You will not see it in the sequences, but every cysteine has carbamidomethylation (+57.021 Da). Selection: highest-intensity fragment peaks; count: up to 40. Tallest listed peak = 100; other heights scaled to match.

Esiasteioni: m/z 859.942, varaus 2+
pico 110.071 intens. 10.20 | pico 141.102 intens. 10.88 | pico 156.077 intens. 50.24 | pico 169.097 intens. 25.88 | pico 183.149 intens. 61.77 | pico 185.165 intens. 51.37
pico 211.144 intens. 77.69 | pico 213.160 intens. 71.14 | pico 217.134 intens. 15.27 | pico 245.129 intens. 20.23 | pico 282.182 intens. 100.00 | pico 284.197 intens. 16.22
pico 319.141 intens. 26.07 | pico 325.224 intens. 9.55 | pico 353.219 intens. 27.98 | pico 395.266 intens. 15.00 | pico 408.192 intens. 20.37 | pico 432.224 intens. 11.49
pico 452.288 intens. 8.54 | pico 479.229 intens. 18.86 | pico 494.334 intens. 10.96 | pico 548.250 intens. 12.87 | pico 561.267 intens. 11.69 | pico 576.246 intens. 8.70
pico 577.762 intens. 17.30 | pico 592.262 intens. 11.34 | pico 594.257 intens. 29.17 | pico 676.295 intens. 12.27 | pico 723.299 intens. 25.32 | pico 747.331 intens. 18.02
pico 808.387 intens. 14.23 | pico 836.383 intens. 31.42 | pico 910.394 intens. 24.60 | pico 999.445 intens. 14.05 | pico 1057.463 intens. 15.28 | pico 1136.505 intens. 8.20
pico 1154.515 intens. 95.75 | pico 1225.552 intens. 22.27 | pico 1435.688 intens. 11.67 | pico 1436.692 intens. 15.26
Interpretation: LVAPLAPFYADELYH, very strong
PTMs: none
Elemental formula: C84H119N17O22
Matched intensity: 88%
Organism: Prevotella intermedia
Neutral mass: 1717.869 Da
Termini: one end was not made by the enzyme
Marked peaks: imm(H) (110.071); int AP-CO (141.102); y1 (156.077); int AP (169.097); int PL-CO (183.149); a2 (185.165); int PL (211.144); b2 (213.160); int PF-CO (217.134); int PF (245.129); int APL (282.182); b3 (284.197); y2 (319.141); int APLA (353.219); int PFY (408.192); y3 (432.224); int APFY (479.229); b5 (494.334); y4 (561.267); y9++ (577.762); int PFYAD (594.257); y5 (676.295); int PFYADE (723.299); y6 (747.331); y7 (910.394); y8 (1057.463); y9-H2O (1136.505); y9 (1154.515); y10 (1225.552); y12 (1435.688); y12 isotope (1436.692)

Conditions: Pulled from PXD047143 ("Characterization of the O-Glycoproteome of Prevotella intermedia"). Biological source: Prevotella intermedia ATCC 25611 = DSM 20706. Conditions of this sample: strain: ATCC 25611. The digesting enzyme was trypsin. The spectra were recorded on Orbitrap Fusion Lumos.